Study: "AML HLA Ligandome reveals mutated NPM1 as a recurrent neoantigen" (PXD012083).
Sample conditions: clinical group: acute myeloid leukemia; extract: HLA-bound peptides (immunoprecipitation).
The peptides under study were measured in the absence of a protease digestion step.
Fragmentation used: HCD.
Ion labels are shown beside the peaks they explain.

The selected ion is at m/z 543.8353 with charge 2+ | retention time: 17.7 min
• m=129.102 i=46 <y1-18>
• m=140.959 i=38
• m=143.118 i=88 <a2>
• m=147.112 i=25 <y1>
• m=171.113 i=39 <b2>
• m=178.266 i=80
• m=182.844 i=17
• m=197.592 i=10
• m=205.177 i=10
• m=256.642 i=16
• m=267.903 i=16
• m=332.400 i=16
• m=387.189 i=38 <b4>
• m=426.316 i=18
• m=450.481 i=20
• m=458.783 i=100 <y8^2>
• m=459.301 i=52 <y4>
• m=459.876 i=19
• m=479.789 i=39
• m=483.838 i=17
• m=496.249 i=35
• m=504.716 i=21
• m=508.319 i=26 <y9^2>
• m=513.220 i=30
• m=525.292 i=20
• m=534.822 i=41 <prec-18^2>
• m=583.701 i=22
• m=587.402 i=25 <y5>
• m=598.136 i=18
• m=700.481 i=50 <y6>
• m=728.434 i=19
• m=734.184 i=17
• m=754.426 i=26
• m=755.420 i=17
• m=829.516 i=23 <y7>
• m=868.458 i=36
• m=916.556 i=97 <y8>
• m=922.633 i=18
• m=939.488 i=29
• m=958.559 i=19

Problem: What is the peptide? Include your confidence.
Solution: AVSEIKRVGK [confident]

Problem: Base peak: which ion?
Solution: Peak at m/z 458.783, assigned y8^2: the last 8 residues (SEIKRVGK), charge 2+.

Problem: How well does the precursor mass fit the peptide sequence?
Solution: Expected m/z 543.8351; deviation +0.3 ppm.